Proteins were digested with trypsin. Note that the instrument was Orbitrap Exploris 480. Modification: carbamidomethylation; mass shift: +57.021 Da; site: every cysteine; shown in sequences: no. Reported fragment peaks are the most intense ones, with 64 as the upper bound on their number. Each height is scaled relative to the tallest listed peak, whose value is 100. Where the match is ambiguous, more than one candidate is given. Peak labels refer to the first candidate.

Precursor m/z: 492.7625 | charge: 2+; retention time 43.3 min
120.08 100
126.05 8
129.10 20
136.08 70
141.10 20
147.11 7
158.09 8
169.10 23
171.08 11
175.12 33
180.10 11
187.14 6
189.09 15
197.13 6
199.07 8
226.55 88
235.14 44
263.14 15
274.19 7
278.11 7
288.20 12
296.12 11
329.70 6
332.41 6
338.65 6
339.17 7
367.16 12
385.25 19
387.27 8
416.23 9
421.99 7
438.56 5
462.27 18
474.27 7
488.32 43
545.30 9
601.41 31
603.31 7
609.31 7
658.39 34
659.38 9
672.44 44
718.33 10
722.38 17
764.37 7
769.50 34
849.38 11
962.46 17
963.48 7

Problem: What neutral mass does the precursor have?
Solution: 983.510 Da. Working: subtract the proton mass 1.00728 from the m/z, then multiply by 2.

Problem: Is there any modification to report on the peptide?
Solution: Yes, record oxidation on M4.

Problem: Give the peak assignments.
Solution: y1 at 175.12, y4 at 462.27, y5 at 609.31, y6 at 722.38, b2 at 263.14, y1-NH3 at 158.09, y5-CH4SO at 545.30, y6-CH4SO at 658.39, a2 at 235.14, imm. Y at 136.08

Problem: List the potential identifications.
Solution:
- YVLM(ox)LSSR | confident, 98%

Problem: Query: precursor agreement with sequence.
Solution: Theory gives m/z 492.7628; the error is then -0.6 ppm.

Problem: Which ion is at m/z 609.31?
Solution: m/z 609.31 corresponds to y5, i.e. the last 5 residues (MLSSR), charge 1+.

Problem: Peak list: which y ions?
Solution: y1, y4, y5 and y6.

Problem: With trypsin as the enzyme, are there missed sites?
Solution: No.